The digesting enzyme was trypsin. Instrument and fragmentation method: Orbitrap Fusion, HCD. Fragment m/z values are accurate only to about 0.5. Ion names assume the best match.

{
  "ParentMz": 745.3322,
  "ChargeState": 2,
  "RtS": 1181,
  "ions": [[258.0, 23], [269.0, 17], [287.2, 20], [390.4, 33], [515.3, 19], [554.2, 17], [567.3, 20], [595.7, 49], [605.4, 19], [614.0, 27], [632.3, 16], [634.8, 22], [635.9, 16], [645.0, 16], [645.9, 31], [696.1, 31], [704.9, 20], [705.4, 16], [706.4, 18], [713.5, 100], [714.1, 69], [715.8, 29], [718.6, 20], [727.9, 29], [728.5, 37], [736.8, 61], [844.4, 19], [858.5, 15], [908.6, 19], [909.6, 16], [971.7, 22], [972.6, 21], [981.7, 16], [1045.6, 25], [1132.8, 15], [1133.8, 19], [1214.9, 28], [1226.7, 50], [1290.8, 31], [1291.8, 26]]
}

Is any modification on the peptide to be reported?
Yes. Modification entry: oxidation on M7.

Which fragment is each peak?
b_3: 287.2
y_3: 390.4
y_5: 632.3
y_11++: 645.9
prec-H2O++: 736.8
b_8: 858.5
y_7: 908.6
b_9: 971.7
y_8: 1045.6
y_9: 1132.8
b_11: 1214.9
y_11: 1290.8
y_11 iso1: 1291.8

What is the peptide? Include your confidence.
AQSASHM[Oxidation]ELENEK 99%

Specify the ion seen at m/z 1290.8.
The signal at m/z 1290.8 corresponds to y_11, namely the last 11 residues (SASHMELENEK), charge 1+.

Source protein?
Eukaryotic translation initiation factor 3 subunit A (TIF3A1, Q9LD55), residues 336 to 348 (not unique: other genes encoding it, 3).